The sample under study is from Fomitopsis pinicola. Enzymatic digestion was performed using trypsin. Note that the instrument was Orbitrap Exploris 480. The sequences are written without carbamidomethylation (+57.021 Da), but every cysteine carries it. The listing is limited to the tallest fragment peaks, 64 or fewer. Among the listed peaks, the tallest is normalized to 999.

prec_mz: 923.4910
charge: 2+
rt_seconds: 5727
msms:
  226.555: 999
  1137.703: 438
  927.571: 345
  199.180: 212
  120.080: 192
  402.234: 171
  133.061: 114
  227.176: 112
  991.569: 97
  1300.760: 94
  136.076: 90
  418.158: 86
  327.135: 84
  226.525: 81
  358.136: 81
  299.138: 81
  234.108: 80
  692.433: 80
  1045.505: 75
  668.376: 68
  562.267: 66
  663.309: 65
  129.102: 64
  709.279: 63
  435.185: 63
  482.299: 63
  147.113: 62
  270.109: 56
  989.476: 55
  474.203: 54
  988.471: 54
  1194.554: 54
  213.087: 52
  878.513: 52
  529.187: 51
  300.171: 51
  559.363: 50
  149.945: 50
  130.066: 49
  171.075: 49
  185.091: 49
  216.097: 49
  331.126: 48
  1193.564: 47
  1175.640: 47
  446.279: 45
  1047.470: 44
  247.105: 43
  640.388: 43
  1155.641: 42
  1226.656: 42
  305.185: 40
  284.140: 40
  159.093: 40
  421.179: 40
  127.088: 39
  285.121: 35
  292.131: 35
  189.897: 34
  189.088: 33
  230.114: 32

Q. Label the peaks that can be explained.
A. y1-H2O (129.102) | immonium Y (136.076) | y1 (147.113) | immonium W (159.093) | b2-H2O (171.075) | b2 (189.088) | b3-H2O (285.121) | int TND (331.126) | int NDQ (358.136) | b4 (418.158) | y3 (446.279) | int PTGLL (482.299) | b5-NH3 (529.187) | y4 (559.363) | int PTGLLW (668.376) | b6 (709.279) | y8 (927.571) | y10 (1137.703) | y11 (1300.760)

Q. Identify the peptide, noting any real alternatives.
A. STNDQYPIPTGLLWIK (99%)